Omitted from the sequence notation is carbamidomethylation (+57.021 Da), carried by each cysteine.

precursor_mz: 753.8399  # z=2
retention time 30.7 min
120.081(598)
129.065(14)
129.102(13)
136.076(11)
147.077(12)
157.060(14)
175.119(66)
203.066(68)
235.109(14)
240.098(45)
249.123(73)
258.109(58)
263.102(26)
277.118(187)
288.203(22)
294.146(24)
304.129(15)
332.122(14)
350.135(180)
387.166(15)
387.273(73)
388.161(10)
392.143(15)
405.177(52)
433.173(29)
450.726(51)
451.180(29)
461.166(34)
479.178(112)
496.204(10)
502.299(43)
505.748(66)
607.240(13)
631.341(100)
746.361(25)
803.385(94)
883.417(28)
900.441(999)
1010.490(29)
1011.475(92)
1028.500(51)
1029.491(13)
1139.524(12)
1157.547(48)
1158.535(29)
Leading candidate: SDFEQPGDEDVLR
Match confidence: very high
Molecular formula: C63H95N17O26
Precursor error: +1.2 ppm
Backbone bonds with an ion: 11 of 12
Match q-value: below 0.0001
Stretches of unproven order: S1-D2
Peak labels: imm(F) 120.081, y1 175.119, b2 203.066, int. DF-CO 235.109, int. EQ-H2O 240.098, int. FE-CO 249.123, int. EQ 258.109, int. DF 263.102, int. FE 277.118, y2 288.203, b3-H2O 332.122, b3 350.135, int. FEQ-H2O 387.166, y3 387.273, int. DFE 392.143, int. FEQ 405.177, y8^2+ 450.726, a4 451.180, b4-H2O 461.166, b4 479.178, y4 502.299, y9-H2O^2+ 505.748, b5 607.240, y5 631.341, y6 746.361, y7 803.385, y8-NH3 883.417, y8 900.441, y9-H2O 1010.490, y9-NH3 1011.475, y9 1028.500, y10-H2O 1139.524, y10 1157.547

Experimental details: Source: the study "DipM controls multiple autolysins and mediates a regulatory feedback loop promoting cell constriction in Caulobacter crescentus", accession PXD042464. This one is from Caulobacter vibrioides. Experimental condition: strain: NA1000 derivative; material: cells; extract: anti-FLAG co-immunoprecipitation after formaldehyde crosslinking. Proteolytic enzyme: trypsin. Acquisition: HCD on Q Exactive Plus.